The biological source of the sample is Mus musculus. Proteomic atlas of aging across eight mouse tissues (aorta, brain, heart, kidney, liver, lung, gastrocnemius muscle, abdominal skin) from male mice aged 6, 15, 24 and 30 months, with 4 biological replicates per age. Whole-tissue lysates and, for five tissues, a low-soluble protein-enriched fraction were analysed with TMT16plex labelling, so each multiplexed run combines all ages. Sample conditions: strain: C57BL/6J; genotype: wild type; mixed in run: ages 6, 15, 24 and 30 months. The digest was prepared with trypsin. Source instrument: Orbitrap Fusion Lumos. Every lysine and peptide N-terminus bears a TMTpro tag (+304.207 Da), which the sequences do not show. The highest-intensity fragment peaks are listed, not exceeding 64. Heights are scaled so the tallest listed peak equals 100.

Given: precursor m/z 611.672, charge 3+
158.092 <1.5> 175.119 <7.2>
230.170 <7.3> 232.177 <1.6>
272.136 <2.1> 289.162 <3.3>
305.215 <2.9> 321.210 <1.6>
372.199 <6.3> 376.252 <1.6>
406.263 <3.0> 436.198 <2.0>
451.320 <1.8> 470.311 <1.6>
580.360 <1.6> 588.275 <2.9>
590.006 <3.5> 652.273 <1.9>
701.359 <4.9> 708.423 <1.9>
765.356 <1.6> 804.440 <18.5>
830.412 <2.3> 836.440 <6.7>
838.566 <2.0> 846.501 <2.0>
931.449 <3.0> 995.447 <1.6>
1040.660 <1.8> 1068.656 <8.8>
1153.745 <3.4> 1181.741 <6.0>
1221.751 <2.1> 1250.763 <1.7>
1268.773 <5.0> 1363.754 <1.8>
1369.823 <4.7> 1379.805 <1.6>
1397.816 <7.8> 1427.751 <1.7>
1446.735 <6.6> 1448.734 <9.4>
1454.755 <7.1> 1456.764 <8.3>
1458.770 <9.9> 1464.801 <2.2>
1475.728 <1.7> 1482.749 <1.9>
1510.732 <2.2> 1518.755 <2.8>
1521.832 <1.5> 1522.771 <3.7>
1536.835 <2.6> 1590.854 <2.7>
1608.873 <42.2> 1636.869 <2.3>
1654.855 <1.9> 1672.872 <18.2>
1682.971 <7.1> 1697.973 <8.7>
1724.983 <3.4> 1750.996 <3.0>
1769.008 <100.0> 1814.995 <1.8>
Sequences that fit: {"TKTEISEM(+15.99)NR": "99%"}
PTMs: oxidation on M8
Monoisotopic mass: 1831.9959 Da
Explained intensity: 23%
Bond coverage: 9 of 9
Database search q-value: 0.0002
Residues whose order the peaks leave open: none
Explained peaks: b4+ = 1068.656, b7+ = 1397.816, y1+ = 175.119, y3-CH4SO+ = 372.199, b5+ = 1181.741, b6+ = 1268.773, y6-CH4SO+ = 701.359, a7+ = 1369.823, a5+ = 1153.745, y2+ = 289.162, y8-CH4SO+ = 931.449, b1+ = 406.263, y5-CH4SO+ = 588.275, intact tag = 305.215, y2-NH3+ = 272.136, y3+ = 436.198, b2+ = 838.566, y5+ = 652.273, y9-CH4SO+ = 1363.754, a4+ = 1040.660, b6-H2O+ = 1250.763, y9+ = 1427.751, b3++ = 470.311, b7-H2O+ = 1379.805, y8+ = 995.447, y6+ = 765.356, y1-NH3+ = 158.092